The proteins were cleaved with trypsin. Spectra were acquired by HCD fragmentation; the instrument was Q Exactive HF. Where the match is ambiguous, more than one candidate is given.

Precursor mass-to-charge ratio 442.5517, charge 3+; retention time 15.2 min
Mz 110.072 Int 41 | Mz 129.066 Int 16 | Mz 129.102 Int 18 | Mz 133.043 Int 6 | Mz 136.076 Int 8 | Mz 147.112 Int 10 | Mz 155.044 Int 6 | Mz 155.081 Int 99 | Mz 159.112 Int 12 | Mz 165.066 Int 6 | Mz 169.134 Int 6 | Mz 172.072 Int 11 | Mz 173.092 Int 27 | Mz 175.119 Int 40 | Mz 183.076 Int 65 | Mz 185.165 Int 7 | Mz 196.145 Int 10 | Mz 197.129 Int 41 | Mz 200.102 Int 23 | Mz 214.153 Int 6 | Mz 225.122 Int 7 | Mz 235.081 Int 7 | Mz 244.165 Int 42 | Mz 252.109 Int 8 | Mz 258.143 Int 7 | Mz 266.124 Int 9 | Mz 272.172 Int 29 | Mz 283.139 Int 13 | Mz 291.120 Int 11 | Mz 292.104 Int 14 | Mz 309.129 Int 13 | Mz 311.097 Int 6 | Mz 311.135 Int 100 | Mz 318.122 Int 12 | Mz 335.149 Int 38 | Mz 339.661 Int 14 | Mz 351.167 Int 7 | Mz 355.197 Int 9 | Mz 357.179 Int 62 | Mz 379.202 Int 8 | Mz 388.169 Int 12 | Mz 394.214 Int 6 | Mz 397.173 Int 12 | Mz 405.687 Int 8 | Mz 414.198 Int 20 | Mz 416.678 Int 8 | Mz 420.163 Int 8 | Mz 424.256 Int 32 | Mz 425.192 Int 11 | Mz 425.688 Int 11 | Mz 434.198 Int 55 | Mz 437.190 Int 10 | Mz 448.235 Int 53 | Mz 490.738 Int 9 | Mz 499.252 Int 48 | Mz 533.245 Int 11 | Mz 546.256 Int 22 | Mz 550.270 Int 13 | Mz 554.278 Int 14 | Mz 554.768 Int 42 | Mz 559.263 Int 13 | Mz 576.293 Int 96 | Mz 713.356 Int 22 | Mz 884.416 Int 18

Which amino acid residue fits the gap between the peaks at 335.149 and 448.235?
Gap 113.086: leucine or isoleucine (L/I), residue mass 113.084.

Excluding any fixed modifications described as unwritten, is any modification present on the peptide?
Yes - carbamidomethylation on C10.

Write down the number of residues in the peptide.
It contains 11 residues.

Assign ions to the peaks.
y1 175.119
y2 335.149
y3 448.235
y4 576.293
y5 713.356
y5++ 357.179
y6++ 414.198
y7 884.416
b5 499.252
y2-NH3 318.122
y4-NH3 559.263
y6-NH3++ 405.687
y7-NH3++ 434.198
y8-NH3++ 490.738
y9-NH3++ 554.768
b2-H2O 183.076
b3-H2O 311.135
a2 173.092
internal GN 172.072
internal AQ 200.102
internal NH 252.109
internal HQ 266.124
internal GNH 309.129
internal GNHQ 437.190
immonium H 110.072
immonium C(cam) 133.043

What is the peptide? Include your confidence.
1. EAQLGNHQIC(+57.02)R - high